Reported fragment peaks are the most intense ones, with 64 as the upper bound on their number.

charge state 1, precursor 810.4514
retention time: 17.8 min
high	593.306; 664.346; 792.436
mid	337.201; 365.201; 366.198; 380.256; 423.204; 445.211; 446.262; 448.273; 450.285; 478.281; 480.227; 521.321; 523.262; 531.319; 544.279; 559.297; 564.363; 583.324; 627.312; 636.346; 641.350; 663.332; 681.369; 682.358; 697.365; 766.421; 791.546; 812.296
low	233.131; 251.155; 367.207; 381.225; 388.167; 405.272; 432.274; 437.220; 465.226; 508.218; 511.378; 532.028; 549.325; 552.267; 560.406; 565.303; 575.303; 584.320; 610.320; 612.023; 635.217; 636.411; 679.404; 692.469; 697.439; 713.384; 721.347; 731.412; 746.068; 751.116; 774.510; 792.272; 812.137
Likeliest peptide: LGGHLDAK
Posterior probability: 0.99
Modified residues: none | Elemental formula: C35H59N11O11 | Calculated monoisotopic mass: 809.4396 Da | Share of listed intensity explained: 65% | Cleavages seen: 6 of 7 | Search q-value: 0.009 | Order not shown by the fragments: none
Interpreted peaks:
446.26	y4
583.32	y5
697.37	y7
365.20	b4
478.28	b5
593.31	b6
664.35	b7
565.30	y5-H2O
575.30	b6-H2O
337.20	a4
450.29	a5
636.35	a7
792.44	p-H2O
251.16	int HL
423.20	int GHLD
437.22	int HLDA
366.20	b4 M+1
584.32	y5 M+1

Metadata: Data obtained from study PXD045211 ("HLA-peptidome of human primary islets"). Sample: Homo sapiens. Conditions of this sample: material: pancreatic islets; clinical group: non-diabetic donor; treatment: none (untreated); extract: HLA class I-bound peptides (W6/32 immunoprecipitation). No enzymatic digestion preceded the measurement of these peptides. Spectra were acquired on timsTOF SCP.